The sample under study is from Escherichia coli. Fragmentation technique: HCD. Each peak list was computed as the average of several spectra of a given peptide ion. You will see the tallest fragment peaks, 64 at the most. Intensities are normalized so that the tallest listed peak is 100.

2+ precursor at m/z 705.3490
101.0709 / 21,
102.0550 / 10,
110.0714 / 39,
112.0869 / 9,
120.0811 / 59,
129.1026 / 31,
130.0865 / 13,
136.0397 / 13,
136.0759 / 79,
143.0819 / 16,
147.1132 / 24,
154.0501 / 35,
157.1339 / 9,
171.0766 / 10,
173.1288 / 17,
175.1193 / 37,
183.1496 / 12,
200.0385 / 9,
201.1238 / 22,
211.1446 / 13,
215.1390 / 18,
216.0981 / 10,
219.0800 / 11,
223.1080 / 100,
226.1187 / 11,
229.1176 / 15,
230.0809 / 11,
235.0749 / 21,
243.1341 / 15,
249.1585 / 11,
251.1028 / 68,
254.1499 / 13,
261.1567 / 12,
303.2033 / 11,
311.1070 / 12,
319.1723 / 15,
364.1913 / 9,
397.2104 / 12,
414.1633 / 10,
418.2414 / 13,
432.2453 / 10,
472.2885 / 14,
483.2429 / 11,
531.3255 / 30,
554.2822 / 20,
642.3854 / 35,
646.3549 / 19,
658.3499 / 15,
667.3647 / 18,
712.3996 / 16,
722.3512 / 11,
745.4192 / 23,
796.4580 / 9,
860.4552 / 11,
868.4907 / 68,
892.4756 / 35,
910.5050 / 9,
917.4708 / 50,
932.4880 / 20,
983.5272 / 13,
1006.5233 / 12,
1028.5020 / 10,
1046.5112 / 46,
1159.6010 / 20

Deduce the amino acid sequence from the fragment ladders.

The precursor at m/z 705.3490, charge 2+, has a neutral mass of 1408.683 Da.

The y ions, taken from the C-terminus, build up from water plus a proton (19.018):
y1 175.1193: +156.1015 = R
y3 319.1723: +144.0530 = a gap that may be G + S (this step gives no order)
y4 418.2414: +99.0691 = V
y5 531.3255: +113.0841 = L/I
y6 646.3549: +115.0294 = D
y7 745.4192: +99.0643 = V
y8 860.4552: +115.0360 = D
y9 917.4708: +57.0156 = G
y10 1046.5112: +129.0404 = E
y11 1159.6010: +113.0898 = L/I
Intact peptide (MH+) less the final y ion: 250.09 = a gap that may be C + F, or S + Y (this step gives no order)

The b series goes from the N-terminus, and its starting value is a proton (1.007):
b2 251.1028: +250.0955 = a gap that may be C + F, or S + Y (this step gives no order)
b3 364.1913: +113.0885 = L/I

What the steps support is [250.0955]LEGDVDLV[144.0530]R; they leave the rest open. L = Leu or Ile.

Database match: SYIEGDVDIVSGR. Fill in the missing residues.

250.0955 Da is SY, whose residues add up to 250.095.
144.0530 Da is SG, whose residues add up to 144.053.
Its calculated mass is 1408.683 Da, and the precursor gives 1408.683.

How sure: 0.99
Fragment assignments:
mz,ion
175.1193,y1
319.1723,y3
418.2414,y4
531.3255,y5
646.3549,y6
745.4192,y7
860.4552,y8
917.4708,y9
1046.5112,y10
1159.6010,y11
251.1028,b2
364.1913,b3
1028.5020,y10-H2O
223.1080,a2
102.0550,immonium E
112.0869,immonium R-NH3
136.0759,immonium Y